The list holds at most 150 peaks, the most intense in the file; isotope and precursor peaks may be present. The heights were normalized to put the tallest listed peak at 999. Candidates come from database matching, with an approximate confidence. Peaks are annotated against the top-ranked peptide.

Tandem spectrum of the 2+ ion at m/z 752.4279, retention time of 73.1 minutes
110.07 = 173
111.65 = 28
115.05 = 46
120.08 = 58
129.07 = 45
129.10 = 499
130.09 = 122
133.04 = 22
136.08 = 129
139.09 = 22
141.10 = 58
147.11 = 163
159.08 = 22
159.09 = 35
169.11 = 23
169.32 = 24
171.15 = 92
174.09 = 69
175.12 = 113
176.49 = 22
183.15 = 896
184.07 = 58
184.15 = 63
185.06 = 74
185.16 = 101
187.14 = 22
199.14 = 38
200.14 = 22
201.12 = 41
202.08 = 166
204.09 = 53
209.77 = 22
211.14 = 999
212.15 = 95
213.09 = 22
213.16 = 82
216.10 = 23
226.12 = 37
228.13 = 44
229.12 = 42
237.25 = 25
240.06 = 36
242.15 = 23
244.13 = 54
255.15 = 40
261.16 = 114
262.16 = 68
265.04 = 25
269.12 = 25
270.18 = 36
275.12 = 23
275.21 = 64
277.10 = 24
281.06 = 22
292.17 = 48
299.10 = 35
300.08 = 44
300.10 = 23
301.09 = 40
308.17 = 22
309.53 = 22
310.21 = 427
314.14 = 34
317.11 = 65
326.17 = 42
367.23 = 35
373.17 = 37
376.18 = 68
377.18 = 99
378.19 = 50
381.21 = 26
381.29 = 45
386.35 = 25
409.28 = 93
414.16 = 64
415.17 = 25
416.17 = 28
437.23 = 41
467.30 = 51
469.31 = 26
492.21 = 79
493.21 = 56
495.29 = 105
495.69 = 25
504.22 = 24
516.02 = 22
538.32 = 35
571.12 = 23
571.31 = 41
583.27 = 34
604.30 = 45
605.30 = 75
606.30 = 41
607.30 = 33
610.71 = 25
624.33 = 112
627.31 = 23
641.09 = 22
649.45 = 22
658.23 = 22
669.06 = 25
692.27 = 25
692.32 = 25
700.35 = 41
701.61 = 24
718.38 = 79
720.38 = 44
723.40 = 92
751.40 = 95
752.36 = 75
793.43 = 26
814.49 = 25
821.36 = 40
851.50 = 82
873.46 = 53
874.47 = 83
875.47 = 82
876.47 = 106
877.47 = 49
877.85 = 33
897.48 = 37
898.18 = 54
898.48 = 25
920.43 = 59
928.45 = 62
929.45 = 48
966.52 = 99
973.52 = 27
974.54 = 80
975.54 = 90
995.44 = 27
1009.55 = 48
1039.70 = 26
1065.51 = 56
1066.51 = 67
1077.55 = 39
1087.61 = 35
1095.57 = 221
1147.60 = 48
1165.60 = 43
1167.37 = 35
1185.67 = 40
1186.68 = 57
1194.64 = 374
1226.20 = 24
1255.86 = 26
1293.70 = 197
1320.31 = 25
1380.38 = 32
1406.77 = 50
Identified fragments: y1-H2O (129.10), y1-NH3 (130.09), imm. Y (136.08), y1 (147.11), internal-VV-CO (171.15), a2 (183.15), a2 M+1 (184.15), internal-LV-CO (185.16), internal-VV (199.14), internal-VE-CO (201.12), b2 (211.14), b2 M+1 (212.15), internal-LV (213.16), internal-VE (229.12), internal-DK (244.13), y2 (275.21), internal-YK (292.17), b3 (310.21), internal-EDK (373.17), a4 (381.29), b4 (409.28), y4 (495.29), b5 (538.32), y5 (624.33), y6 (723.40), y7 (851.50), y8 (966.52), b9 (1009.55), y9-H2O (1077.55), y9 (1095.57), y10 (1194.64), y11 (1293.70), y12 (1406.77)
Candidates:
1. PLVVEDKVEGYKK (99%)
Molecular formula: C69H114N16O21
Theoretical neutral mass: 1502.8344 Da
Precursor error: +4.5 ppm
Matched intensity: 52%
Bond coverage: 11 of 12
Species: Homo sapiens
Observed mass: 1502.841 Da
Order not shown by the fragments: G10-Y11

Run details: Organism(s): Homo sapiens. Experimental condition: clinical group: histologically normal; time: adult; material: rectum; extract: basic reversed-phase peptide fractionation; method: basic reversed-phase fractionation, LTQ Orbitrap Elite; fraction: 05. Ions fragmented via HCD.